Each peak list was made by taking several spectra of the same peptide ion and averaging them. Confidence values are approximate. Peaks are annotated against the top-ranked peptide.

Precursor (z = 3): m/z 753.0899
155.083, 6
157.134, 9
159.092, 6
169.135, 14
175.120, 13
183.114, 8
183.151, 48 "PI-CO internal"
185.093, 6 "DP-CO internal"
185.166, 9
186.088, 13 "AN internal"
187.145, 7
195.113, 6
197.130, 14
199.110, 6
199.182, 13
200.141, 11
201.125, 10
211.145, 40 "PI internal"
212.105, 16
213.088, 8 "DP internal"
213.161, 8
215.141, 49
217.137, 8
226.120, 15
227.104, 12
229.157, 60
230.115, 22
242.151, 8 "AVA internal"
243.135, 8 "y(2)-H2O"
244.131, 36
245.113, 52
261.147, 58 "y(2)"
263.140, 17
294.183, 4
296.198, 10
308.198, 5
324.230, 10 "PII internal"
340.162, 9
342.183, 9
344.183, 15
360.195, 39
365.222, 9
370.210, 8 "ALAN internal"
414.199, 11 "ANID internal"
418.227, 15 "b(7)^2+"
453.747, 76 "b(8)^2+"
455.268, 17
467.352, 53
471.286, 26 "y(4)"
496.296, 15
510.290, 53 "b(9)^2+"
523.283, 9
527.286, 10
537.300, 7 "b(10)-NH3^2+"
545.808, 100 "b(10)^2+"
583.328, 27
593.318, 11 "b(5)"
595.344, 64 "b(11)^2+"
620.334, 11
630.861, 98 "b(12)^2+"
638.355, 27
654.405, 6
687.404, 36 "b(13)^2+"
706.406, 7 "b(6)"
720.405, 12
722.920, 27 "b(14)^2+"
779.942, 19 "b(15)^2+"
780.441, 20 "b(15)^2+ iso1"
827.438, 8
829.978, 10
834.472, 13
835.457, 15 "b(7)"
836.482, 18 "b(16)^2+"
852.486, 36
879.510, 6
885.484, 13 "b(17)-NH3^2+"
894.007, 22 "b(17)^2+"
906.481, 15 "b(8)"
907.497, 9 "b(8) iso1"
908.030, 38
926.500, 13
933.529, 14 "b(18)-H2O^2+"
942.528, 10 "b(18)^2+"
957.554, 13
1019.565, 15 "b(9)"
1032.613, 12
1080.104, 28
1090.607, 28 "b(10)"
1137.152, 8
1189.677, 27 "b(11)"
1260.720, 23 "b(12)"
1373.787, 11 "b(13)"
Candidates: {"DRAHILEALAVALANIDPIIE": 0.99}
Modifications: none
Calculated mass: 2256.2478 Da
Matched intensity: 53%
Source protein: DNA gyrase subunit A (gyrA, P0AES4)
Location: 375-395
Residues whose order the peaks leave open: D1-I5, I20-E21

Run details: Organism of origin: Escherichia coli. The method of fragmentation was HCD.